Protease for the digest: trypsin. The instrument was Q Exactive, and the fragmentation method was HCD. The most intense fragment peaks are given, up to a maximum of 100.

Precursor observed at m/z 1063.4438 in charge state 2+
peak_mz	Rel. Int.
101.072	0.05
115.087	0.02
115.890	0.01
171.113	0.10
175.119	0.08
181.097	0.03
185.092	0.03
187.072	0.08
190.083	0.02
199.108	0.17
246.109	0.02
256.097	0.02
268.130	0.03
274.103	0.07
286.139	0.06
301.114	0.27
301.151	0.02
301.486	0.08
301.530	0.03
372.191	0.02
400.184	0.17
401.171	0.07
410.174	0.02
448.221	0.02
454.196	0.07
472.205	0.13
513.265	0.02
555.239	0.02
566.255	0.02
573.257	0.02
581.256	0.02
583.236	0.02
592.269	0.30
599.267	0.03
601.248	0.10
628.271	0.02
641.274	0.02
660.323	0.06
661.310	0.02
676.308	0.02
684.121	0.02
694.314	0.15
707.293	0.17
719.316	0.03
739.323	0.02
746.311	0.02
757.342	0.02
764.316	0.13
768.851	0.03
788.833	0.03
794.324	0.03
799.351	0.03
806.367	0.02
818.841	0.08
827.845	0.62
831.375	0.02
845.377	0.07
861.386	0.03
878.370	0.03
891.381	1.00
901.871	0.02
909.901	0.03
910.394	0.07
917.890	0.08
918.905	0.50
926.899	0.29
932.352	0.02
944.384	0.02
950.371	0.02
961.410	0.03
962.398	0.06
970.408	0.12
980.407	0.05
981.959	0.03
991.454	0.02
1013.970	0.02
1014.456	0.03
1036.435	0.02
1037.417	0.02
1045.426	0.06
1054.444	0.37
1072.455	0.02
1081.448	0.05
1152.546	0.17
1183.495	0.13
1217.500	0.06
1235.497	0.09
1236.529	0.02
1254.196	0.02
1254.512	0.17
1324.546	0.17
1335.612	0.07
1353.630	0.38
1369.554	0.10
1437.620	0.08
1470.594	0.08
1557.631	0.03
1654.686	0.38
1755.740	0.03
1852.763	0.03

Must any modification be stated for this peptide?
Yes. Modification entry: deamidation on N15.

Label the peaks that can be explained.
y9 891.38 | y16++ 827.85 | y16 1654.69 | y10 1054.44 | y6 592.27 | y18++ 926.90 | int. PT 199.11 | y7 707.29 | y12 1254.51 | y11 1183.50 | b5 472.21 | y19++ 970.41 | y13 1369.55 | int. PSTDAE 601.25 | int. PT-CO 171.11 | b12 1235.50 | y16-H2O++ 818.84 | b2 187.07 | y18-H2O++ 917.89 | y1 175.12 | y14 1470.59 | b3 274.10 | b5-H2O 454.20 | b12-H2O 1217.50 | int. SPT 286.14 | y8 794.32 | y15 1557.63 | y18 1852.76 | int. SP 185.09 | y19-H2O++ 961.41 | y17++ 878.37 | int. PTPSTD 599.27 | int. PT-H2O 181.10 | int. SPT-H2O 268.13 | y17 1755.74 | y10-H2O 1036.44 | y10-NH3 1037.42 | y11-H2O++ 583.24 | y12-H2O 1236.53 | y4 448.22 | b8 757.34 | b8-H2O 739.32 | b11 1072.46 | b3-H2O 256.10 | a3 246.11

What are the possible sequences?
DASPTPSTDAEYPSN(+0.98)GSSADR
Reliability: 99%
Lower-ranked matches: none

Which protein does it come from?
Cytoplasmic protein (NCK1, F1P4Q4, Gallus gallus), residues 88 to 108.

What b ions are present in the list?
b2, b3, b5, b8, b11 and b12.